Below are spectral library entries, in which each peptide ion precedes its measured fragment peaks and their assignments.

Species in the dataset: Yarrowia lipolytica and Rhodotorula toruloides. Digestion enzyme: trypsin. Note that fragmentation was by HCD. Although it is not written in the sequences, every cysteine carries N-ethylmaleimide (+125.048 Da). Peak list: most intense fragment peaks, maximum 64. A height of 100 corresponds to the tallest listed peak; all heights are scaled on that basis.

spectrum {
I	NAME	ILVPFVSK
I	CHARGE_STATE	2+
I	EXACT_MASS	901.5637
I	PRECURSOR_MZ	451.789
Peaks
110.070:2 / 120.080:3 (imm. F) / 129.102:2 (y1-H2O) / 130.085:1 (y1-NH3) /
136.074:1 / 147.112:3 (y1) / 148.216:5 / 148.228:2 /
148.237:2 / 169.133:2 (internal-VP-CO) / 174.054:1 / 175.118:2 /
178.311:1 / 178.326:2 / 185.164:2 / 197.127:2 (internal-VP) /
199.179:73 (a2) / 199.202:2 / 217.133:4 (internal-PF-CO) / 227.149:2 /
227.174:73 (b2) / 227.202:2 / 232.038:1 / 234.143:8 (y2) /
245.127:12 (internal-PF) / 281.221:2 / 289.170:8 (y5²⁺) / 326.243:4 (b3) /
333.212:11 (y3) / 338.704:4 (y6²⁺) / 344.196:15 (internal-VPF) / 403.236:2 /
413.217:2 / 415.269:2 / 431.228:6 (internal-PFVS) / 443.201:1 /
443.264:6 (internal-VPFV) / 449.236:1 / 480.281:5 (y4) / 481.781:1 /
530.298:2 / 548.308:2 / 559.325:4 (y5-H2O) / 577.225:2 /
577.334:100 (y5) / 638.398:1 / 658.389:4 (y6-H2O) / 676.402:86 (y6) /
789.485:28 (y7)
}
Match confidence: confident

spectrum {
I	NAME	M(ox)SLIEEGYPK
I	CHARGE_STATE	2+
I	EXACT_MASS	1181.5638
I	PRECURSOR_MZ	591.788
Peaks
120.080:16 / 130.064:10 / 132.080:9 / 136.074:23 (imm. Y) /
147.112:11 (y1) / 148.219:58 / 158.091:46 / 159.092:12 /
175.117:44 / 178.323:20 / 189.855:8 / 202.469:8 /
207.078:9 (a2) / 219.147:18 / 235.073:29 (b2) / 244.164:28 (y2) /
251.148:8 / 270.108:11 / 307.163:27 / 343.092:19 /
344.088:55 / 348.156:27 (b3) / 371.085:13 / 372.083:39 /
389.148:18 / 417.141:24 / 464.245:16 (y4) / 529.170:100 /
549.241:12 / 559.786:15 (prec-CH4SO²⁺) / 567.297:11 / 573.257:14 /
574.229:33 / 582.786:15 (prec-H2O²⁺) / 722.332:45 (y6) / 835.419:34 (y7) /
935.487:13 / 937.392:12 / 948.497:26 (y8) / 1035.532:10 (y9) /
1118.361:10
}
Match confidence: confident

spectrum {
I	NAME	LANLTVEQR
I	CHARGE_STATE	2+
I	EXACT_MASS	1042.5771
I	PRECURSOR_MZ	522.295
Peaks
157.133:26 (a2) / 175.119:4 (y1) / 183.112:1 / 185.128:25 (b2) /
186.087:4 (internal-AN) / 200.139:14 (internal-NL-CO) / 228.134:8 (internal-NL) / 235.093:3 /
237.089:2 / 254.150:1 / 263.088:2 / 265.086:1 /
271.177:2 (a3) / 286.151:1 (y2-NH3) / 299.171:38 (b3) / 303.178:13 (y2) /
311.171:2 (internal-NLT-H2O) / 329.182:2 (internal-NLT) / 355.198:2 / 365.182:2 /
367.234:2 / 373.214:1 (y6²⁺) / 382.209:1 / 384.261:10 (a4) /
400.219:1 (internal-ANLT) / 412.255:6 (b4) / 412.716:1 / 413.208:1 /
421.230:10 (y7-H2O²⁺) / 421.723:2 (y7-NH3²⁺) / 430.235:4 (y7²⁺) / 432.220:17 (y3) /
456.748:3 (y8-H2O²⁺) / 465.755:2 (y8²⁺) / 468.282:1 / 470.745:2 /
478.265:2 / 481.277:1 / 495.293:2 (b5-H2O) / 496.276:2 (b5-NH3) /
504.778:3 / 513.294:10 / 513.783:7 (prec-NH3²⁺) / 531.288:34 (y4) /
594.360:2 (b6-H2O) / 614.325:2 (y5-H2O) / 632.336:100 (y5) / 679.308:3 /
681.309:3 / 727.409:2 (y6-H2O) / 745.419:32 (y6) / 755.403:4 /
778.375:3 / 779.379:4 / 780.378:5 / 841.451:3 (y7-H2O) /
842.437:9 (y7-NH3) / 859.462:69 (y7) / 870.432:1 / 911.416:2 /
912.466:1 / 913.472:7 (y8-NH3) / 930.498:23 (y8) / 941.466:7
}
Match confidence: confident